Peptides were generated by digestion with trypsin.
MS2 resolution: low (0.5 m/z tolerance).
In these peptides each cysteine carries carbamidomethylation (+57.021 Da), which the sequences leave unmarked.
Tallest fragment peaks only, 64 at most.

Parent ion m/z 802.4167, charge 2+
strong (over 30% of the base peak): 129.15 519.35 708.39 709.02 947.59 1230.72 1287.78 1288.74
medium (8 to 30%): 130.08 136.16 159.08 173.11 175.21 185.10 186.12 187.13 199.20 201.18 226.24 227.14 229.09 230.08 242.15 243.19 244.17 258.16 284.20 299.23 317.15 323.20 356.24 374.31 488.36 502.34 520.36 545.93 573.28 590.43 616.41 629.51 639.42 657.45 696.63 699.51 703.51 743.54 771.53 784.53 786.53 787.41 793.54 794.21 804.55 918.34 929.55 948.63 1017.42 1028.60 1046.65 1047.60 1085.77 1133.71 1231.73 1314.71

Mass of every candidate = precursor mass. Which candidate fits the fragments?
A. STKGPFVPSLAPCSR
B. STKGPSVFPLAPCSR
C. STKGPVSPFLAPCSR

STKGPSVFPLAPCSR, choice B. Matched fragment ions of the b and y series: 11 for A, 15 for B and 13 for C.

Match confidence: 0.99
Matched peaks:
| m/z | ion |
|---|---|
| 175.21 | y1 |
| 519.35 | y4 |
| 590.43 | y5 |
| 703.51 | y6 |
| 947.59 | y8 |
| 1046.65 | y9 |
| 1133.71 | y10 |
| 1230.72 | y11 |
| 1287.78 | y12 |
| 708.39 | y13²⁺ |
| 317.15 | b3 |
| 374.31 | b4 |
| 657.45 | b7 |
| 804.55 | b8 |
| 1085.77 | b11 |
| 502.34 | y4-NH3 |
| 929.55 | y8-H2O |
| 1028.60 | y9-H2O |
| 299.23 | b3-H2O |
| 356.24 | b4-H2O |
| 639.42 | b7-H2O |
| 786.53 | b8-H2O |
| 629.51 | a7 |
| 793.54 | prec-H2O²⁺ |
| 520.36 | y4 M+1 |
| 948.63 | y8 M+1 |
| 1231.73 | y11 M+1 |
| 1288.74 | y12 M+1 |